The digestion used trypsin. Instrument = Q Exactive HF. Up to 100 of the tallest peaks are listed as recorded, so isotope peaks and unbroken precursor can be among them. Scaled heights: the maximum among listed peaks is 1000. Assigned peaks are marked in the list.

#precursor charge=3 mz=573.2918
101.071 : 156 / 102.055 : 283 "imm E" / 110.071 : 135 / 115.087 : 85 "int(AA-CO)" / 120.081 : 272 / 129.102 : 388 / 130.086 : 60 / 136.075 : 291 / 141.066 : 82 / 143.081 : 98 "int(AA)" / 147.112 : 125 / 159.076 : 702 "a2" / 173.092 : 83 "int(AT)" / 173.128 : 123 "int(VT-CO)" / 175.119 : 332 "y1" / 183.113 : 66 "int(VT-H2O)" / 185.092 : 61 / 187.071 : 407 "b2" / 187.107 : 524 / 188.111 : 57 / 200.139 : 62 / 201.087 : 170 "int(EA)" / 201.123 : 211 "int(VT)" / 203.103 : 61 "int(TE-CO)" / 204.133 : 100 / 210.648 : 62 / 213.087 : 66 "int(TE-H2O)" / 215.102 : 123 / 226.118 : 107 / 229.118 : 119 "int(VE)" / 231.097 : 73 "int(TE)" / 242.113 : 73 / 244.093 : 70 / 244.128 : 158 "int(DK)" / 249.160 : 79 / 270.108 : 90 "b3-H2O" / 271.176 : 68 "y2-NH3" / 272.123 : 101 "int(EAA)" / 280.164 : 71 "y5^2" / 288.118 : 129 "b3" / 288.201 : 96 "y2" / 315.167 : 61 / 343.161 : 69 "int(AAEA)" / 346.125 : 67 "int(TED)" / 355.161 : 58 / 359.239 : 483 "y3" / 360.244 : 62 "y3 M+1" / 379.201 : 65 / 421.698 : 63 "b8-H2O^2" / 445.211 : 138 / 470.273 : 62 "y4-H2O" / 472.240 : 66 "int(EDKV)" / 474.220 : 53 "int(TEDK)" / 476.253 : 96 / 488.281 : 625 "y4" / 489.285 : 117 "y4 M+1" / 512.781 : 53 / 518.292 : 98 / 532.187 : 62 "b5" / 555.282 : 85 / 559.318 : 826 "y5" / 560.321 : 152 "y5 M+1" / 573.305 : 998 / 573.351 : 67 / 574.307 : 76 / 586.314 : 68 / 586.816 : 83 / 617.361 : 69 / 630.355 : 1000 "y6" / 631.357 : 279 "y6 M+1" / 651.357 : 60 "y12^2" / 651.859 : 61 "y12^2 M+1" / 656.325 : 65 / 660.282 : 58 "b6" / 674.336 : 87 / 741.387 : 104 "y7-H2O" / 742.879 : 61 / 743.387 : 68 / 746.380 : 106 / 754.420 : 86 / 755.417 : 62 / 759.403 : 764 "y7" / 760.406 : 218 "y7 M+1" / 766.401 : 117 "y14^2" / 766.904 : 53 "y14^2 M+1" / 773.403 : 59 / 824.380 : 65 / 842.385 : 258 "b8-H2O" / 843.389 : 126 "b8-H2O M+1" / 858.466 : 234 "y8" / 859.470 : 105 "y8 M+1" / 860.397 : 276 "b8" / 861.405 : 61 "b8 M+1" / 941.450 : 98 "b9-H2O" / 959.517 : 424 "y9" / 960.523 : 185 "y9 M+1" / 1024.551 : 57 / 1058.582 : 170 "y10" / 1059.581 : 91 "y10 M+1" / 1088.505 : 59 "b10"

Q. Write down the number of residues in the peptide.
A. Its length is 16 residues.

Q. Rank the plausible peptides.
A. DATEDKVTVEAAEAIR
Estimated confidence: 99%

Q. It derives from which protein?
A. Isocitrate dehydrogenase [NADP] (LOC116303639, A0A6P8IQ88, Actinia tenebrosa), residues 88 to 103.

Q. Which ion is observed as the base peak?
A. It is y6 at m/z 630.355: the last 6 residues (AAEAIR), charge 1+.

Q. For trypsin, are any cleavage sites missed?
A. 1 in total, after K6.